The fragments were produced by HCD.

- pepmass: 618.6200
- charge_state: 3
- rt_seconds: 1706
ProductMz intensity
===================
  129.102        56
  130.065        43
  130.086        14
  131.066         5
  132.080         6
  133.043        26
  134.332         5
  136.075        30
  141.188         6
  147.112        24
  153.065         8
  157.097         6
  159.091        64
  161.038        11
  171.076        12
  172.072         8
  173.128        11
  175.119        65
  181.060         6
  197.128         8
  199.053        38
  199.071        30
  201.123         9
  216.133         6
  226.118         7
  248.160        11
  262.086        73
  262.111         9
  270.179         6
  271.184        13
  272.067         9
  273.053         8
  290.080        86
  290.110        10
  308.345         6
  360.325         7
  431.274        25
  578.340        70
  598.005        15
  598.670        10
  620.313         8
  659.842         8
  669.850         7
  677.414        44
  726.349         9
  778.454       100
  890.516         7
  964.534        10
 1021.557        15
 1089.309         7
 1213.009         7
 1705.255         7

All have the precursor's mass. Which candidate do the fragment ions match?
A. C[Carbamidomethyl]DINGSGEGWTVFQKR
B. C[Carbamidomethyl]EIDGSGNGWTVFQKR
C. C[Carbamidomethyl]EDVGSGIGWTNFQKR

Answer: B, C[Carbamidomethyl]EIDGSGNGWTVFQKR. Series b and y, matched ions: 7 for A, 9 for B and 4 for C.

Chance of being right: 90%
Marked peaks: 133.04 a1+ | 159.09 immonium W | 172.07 int(GN) | 173.13 int(TV-CO) | 175.12 y1+ | 201.12 int(TV) | 262.09 a2+ | 272.07 b2-H2O+ | 290.08 b2+ | 431.27 y3+ | 578.34 y4+ | 659.84 y12-H2O++ | 677.41 y5+ | 726.35 y13++ | 778.45 y6+ | 964.53 y7+ | 1021.56 y8+